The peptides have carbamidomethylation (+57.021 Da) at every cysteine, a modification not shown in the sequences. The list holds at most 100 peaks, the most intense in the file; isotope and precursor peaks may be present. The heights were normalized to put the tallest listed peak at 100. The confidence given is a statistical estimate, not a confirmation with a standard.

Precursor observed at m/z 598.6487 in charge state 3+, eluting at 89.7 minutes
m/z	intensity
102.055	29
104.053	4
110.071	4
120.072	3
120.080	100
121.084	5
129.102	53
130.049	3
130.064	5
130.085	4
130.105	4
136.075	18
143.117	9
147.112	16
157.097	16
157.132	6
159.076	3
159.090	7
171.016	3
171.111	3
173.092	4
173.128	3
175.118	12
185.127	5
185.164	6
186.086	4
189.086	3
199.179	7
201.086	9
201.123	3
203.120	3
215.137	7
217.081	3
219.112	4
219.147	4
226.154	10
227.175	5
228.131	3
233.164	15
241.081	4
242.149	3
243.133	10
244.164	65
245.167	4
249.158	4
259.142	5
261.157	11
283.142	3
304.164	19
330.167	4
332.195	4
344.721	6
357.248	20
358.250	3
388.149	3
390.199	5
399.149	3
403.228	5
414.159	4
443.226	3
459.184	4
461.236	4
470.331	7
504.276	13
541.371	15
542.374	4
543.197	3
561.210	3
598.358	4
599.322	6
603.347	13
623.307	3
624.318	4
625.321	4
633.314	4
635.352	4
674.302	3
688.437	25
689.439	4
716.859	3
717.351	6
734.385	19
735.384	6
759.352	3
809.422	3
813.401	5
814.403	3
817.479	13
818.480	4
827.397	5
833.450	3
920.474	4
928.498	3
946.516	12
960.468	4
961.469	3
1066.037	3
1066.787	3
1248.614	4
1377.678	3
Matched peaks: imm. F (120.080) | y2 (244.164) | a2 (129.102) | imm. E (102.055) | y6 (688.437) | y3 (357.248) | b3 (304.164) | b2 (157.097) | y1 (147.112) | FL-CO internal (233.164) | y5 (541.371) | y7 (817.479) | y8 (946.516) | FL internal (261.157) | LE internal (243.133) | y2-H2O (226.154) | AE internal (201.086) | y4 (470.331) | LE-CO internal (215.137) | LL-CO internal (199.179) | y6^2 (344.721) | AL-CO internal (157.132) | FLE internal (390.199) | imm. F 13C (121.084) | LL internal (227.175) | AL internal (185.127) | y1-NH3 (130.085) | EFAL internal (461.236) | y5 13C (542.374) | FAL internal (332.195) | AE-CO internal (173.092) | y6 13C (689.439) | y2 13C (245.167) | y7 13C (818.480) | LES internal (330.167) | FA internal (219.112) | SA internal (159.076) | ES-CO internal (189.086) | ES internal (217.081) | y3 13C (358.250) | y13 (1377.678)
Peptide call: GVFLESGSAEEFALLPK, almost certain
Formula: C83H128N18O26
Calculated monoisotopic mass: 1792.9247 Da
Error: -0.2 ppm
Backbone bonds with an ion: 11 of 16
Precursor neutral mass: 1792.924 Da
Order not fixed by the main ion series: G1-V2, E5-A9

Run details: Material from Marchantia polymorpha was analysed. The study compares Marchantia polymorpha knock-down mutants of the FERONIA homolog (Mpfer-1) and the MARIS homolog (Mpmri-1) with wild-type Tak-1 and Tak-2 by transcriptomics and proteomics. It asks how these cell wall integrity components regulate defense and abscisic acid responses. Sample details: run type: fraction series; material: thallus with rhizoids; pooled conditions: Tak-1, Tak-2, Mpfer-1, Mpmri-1; extract: strong cation exchange fractionation; fraction: SCX fraction 8. The digest was prepared with trypsin. The peptide ions were fragmented by HCD; the mass spectrometer was Q Exactive Plus.